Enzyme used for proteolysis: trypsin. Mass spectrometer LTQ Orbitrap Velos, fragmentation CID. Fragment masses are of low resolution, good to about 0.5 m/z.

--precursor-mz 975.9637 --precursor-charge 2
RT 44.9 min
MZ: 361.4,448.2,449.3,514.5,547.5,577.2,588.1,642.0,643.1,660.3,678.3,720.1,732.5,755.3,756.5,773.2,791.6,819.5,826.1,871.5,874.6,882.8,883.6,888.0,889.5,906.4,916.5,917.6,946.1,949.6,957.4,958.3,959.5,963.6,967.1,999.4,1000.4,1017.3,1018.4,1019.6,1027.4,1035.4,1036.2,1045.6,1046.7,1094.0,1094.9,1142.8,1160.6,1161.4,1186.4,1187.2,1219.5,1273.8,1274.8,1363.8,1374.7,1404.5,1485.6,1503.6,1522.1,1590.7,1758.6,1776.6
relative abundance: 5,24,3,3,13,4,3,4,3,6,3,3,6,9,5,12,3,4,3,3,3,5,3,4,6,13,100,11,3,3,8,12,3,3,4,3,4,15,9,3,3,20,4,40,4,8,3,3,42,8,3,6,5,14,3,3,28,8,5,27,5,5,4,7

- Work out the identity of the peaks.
  448.2	y3
449.3	y3 isotope
547.5	y4
577.2	b5
660.3	b6-H2O
678.3	b6
732.5	y6
773.2	b7-H2O
819.5	y7
826.1	y14++
889.5	b8-NH3
906.4	b8
916.5	y8
917.6	y8 isotope
967.1	parent-H2O++
1017.3	b9-H2O
1027.4	y9-H2O
1035.4	b9
1045.6	y9
1046.7	y9 isotope
1160.6	y10
1161.4	y10 isotope
1219.5	b11
1273.8	y11
1274.8	y11 isotope
1374.7	y12
1404.5	b13
1485.6	b14-H2O
1503.6	b14
1590.7	b15
1776.6	b16

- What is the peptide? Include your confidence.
  SVNEFTLDEPSGQVSWR - 99%

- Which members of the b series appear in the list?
  b5, b6, b8, b9, b11, b13, b14, b15 and b16.

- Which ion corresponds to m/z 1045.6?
  Assignment for m/z 1045.6: y9, i.e. the last 9 residues (EPSGQVSWR), charge 1+.

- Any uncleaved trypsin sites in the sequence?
  Missed cleavages: none.